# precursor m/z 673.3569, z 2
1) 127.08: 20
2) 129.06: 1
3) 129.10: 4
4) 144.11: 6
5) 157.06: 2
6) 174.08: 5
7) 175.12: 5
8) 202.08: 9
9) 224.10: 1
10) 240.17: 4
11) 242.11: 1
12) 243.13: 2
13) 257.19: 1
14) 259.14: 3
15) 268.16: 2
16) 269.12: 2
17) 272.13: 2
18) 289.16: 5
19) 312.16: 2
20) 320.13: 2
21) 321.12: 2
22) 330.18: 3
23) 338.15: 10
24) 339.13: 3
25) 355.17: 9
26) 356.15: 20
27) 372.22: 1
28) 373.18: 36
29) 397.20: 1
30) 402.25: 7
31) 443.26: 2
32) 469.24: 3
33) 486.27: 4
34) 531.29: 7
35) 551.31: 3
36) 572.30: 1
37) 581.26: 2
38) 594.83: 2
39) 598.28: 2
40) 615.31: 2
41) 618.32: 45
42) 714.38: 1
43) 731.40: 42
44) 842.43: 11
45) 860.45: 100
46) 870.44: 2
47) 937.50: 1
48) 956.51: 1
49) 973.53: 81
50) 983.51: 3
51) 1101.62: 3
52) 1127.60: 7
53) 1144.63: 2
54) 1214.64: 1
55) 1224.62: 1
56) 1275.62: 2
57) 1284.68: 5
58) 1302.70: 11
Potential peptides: {"NSK[+43.0058]IEISELNR": "90%"}
Modified residues: carbamylation on K3
Elemental formula: C55H96N18O21
Intensity explained: 79%
Bond coverage: 9 of 10
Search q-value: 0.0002
Protein: Keratin, type II cytoskeletal 1 (KRT1, P04264)
Location: 393-403
Precursor neutral mass: 1344.699 Da
Order not shown by the fragments: N1-S2
Matched peaks:
| m/z | ion |
|---|---|
| 860.45 | y7 |
| 973.53 | y8 |
| 618.32 | y5 |
| 731.40 | y6 |
| 373.18 | b3 |
| 356.15 | b3-NH3 |
| 842.43 | y7-H2O |
| 202.08 | b2 |
| 355.17 | b3-H2O |
| 1127.60 | y9-NH3 |
| 402.25 | y3 |
| 531.29 | y4 |
| 174.08 | a2 |
| 175.12 | y1 |
| 289.16 | y2 |
| 486.27 | b4 |
| 469.24 | b4-NH3 |
| 259.14 | internal SK[+43.0058] |
| 1144.63 | y9 |
| 243.13 | internal IE |
| 598.28 | b5-NH3 |
| 615.31 | b5 |
| 272.13 | y2-NH3 |
| 1214.64 | y10-NH3 |
| 956.51 | y8-NH3 |
| 714.38 | y6-NH3 |

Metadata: The sample was sourced from Pseudomonas aeruginosa BWHPSA046. Experimental condition: strain: PAO1; material: total cell lysate; extract: streptavidin enrichment of desthiobiotin-clicked proteins. The proteins underwent trypsin digestion. Measured on Q Exactive Plus. Fragment peaks have been charge-reduced to 1+ wherever their charge could be determined.